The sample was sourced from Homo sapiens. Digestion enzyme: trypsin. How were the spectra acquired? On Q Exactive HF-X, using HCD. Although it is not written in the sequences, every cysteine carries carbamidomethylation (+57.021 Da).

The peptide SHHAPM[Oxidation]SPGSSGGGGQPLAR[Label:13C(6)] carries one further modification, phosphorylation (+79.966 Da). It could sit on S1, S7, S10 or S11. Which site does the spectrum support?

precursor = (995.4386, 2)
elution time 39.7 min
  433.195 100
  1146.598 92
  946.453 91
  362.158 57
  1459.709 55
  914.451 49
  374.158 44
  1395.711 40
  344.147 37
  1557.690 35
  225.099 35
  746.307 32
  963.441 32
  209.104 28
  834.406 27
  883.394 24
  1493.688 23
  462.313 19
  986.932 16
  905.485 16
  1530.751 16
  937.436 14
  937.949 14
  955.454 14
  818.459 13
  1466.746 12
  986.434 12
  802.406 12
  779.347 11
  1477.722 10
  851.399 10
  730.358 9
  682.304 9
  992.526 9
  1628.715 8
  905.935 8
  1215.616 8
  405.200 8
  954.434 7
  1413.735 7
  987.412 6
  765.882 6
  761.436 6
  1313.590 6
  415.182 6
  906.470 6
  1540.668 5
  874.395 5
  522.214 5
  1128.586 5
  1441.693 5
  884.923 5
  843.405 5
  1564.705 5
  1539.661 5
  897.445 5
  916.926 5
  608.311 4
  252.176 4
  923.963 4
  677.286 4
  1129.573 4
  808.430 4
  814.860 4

So it is S7: SHHAPM[Oxidation]S[Phospho]PGSSGGGGQPLAR[Label:13C(6)]. With the modification on S7 there is a fit to y11 at 992.526 and y13 at 1146.598; with it on S10 there is not. The modification must be on S7, not on S11, to fit y10 at 905.485, y11 at 992.526 and y13 at 1146.598. Agreement with b3 at 362.158, b4 at 433.195 and y16 at 1557.690 is found for S7 but not for S1.

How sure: 99%
Fragment annotation: 252.176 y2; 462.313 y4; 761.436 y8; 818.459 y9; 905.485 y10; 992.526 y11; 1146.598 y13; 1313.590 y14; 1557.690 y16; 779.347 y16(2+); 1628.715 y17; 814.860 y17(2+); 883.394 y18(2+); 225.099 b2; 362.158 b3; 433.195 b4; 677.286 b6; 1128.586 y13-18; 1129.573 y13-17; 1215.616 y14-98; 608.311 y14-98(2+); 1459.709 y16-98; 1493.688 y16-64; 1539.661 y16-18; 1540.668 y16-17; 730.358 y16-98(2+); 1530.751 y17-98; 765.882 y17-98(2+); 834.406 y18-98(2+); 851.399 y18-64(2+); 874.395 y18-18(2+); 344.147 b3-18; 415.182 b4-18; 746.307 b7-98; 987.412 b10-98; 405.200 a4; 946.453 p-98(2+); 963.441 p-64(2+); 986.434 p-18(2+); 986.932 p-17(2+); 209.104 internal HA